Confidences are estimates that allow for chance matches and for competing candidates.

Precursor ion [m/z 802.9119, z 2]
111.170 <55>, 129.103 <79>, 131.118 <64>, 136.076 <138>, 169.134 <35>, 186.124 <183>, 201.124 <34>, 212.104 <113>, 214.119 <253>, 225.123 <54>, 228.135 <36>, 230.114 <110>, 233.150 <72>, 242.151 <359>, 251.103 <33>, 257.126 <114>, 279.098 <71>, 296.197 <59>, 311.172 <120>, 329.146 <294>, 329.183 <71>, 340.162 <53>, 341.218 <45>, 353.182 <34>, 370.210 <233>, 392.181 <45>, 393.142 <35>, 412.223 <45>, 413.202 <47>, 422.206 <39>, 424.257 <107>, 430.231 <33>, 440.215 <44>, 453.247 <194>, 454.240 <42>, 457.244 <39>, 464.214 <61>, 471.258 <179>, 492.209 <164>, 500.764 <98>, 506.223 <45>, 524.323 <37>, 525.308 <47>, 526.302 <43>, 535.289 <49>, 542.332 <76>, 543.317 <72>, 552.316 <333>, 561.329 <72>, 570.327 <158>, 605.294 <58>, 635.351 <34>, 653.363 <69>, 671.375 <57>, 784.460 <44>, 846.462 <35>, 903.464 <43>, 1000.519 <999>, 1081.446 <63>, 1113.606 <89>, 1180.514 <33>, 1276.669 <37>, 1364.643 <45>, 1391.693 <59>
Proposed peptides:
* NVDYLPGGATQNSIR (confidence 85%)
* none of these (confidence 15%)
Modifications: none | Theoretical neutral mass: 1603.7954 Da | Precursor error: +8.6 ppm | Matched intensity: 42%
Identified fragments:
111.170 <55> [none], 129.103 <79> [none], 131.118 <64> [none], 136.076 <138> [Y immonium], 169.134 <35> [none], 186.124 <183> [a2], 201.124 <34> [none], 212.104 <113> [int(PGG)], 214.119 <253> [b2], 225.123 <54> [none], 228.135 <36> [none], 230.114 <110> [int(GAT)], 233.150 <72> [none], 242.151 <359> [none], 251.103 <33> [none], 257.126 <114> [none], 279.098 <71> [none], 296.197 <59> [none], 311.172 <120> [none], 329.146 <294> [b3], 329.183 <71> [none], 340.162 <53> [none], 341.218 <45> [none], 353.182 <34> [none], 370.210 <233> [none], 392.181 <45> [int(DYL)], 393.142 <35> [none], 412.223 <45> [none], 413.202 <47> [none], 422.206 <39> [none], 424.257 <107> [none], 430.231 <33> [none], 440.215 <44> [none], 453.247 <194> [none], 454.240 <42> [none], 457.244 <39> [none], 464.214 <61> [a4], 471.258 <179> [none], 492.209 <164> [b4], 500.764 <98> [y10 2+], 506.223 <45> [none], 524.323 <37> [none], 525.308 <47> [none], 526.302 <43> [none], 535.289 <49> [none], 542.332 <76> [none], 543.317 <72> [none], 552.316 <333> [none], 561.329 <72> [none], 570.327 <158> [none], 605.294 <58> [b5], 635.351 <34> [none], 653.363 <69> [none], 671.375 <57> [none], 784.460 <44> [none], 846.462 <35> [none], 903.464 <43> [y9], 1000.519 <999> [y10], 1081.446 <63> [none], 1113.606 <89> [y11], 1180.514 <33> [none], 1276.669 <37> [y12], 1364.643 <45> [none], 1391.693 <59> [y13]

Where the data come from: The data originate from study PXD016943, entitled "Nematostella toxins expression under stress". The biological material was derived from Nematostella vectensis. Sample details: material: whole polyps (3 females pooled); strain: North Carolina population; treatment: control (20 °C, normal conditions). Proteins were proteolysed with trypsin. Instrument: Q Exactive; fragmentation: HCD.